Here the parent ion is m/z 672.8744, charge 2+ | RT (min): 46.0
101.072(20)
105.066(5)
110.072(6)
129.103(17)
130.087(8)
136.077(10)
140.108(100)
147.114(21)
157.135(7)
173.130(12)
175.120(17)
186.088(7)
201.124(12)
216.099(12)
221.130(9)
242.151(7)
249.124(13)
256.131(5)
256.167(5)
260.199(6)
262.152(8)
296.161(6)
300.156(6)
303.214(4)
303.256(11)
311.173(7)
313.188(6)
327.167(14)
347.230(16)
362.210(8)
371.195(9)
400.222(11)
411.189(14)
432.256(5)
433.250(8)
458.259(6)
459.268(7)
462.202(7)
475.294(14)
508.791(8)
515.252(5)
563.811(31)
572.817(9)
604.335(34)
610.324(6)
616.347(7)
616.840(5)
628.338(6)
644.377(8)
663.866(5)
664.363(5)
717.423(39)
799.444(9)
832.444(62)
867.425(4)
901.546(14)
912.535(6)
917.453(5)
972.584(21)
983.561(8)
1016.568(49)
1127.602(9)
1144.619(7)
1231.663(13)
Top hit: ISQK(prop)DIEQSIK
Estimated confidence: strong
Mods: propionylation on K4; Bonds covered: 10 of 10; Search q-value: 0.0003; Residues the ladder does not order: none
What each peak is: 101.07 -> immonium Q; 129.10 -> y1-18; 130.09 -> y1-17; 147.11 -> y1; 173.13 -> a2; 201.12 -> b2; 216.10 -> internal-SQ; 260.20 -> y2; 300.16 -> internal-K(prop)D; 311.17 -> b3-18; 313.19 -> internal-QK(prop); 347.23 -> y3; 362.21 -> b6-18(2+); 371.20 -> internal-IEQ; 400.22 -> internal-SQK(prop); 458.26 -> y4-17; 475.29 -> y4; 508.79 -> y8(2+); 515.25 -> internal-SQK(prop)D; 563.81 -> y9-18(2+); 572.82 -> y9(2+); 604.34 -> y5; 610.32 -> b5-18; 628.34 -> b5; 663.87 -> prec-18(2+); 664.36 -> prec-17(2+); 717.42 -> y6; 832.44 -> y7; 1016.57 -> y8; 1127.60 -> y9-17; 1144.62 -> y9; 1231.66 -> y10

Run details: Species: Homo sapiens. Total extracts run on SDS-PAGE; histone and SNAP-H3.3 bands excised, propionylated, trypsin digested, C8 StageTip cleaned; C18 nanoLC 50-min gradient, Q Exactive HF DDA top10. Recorded for this sample: strain: U2OS; material: cells (histone gel bands from total extract). Digest: trypsin. Fragment spectra were generated by HCD and measured on Q Exactive HF.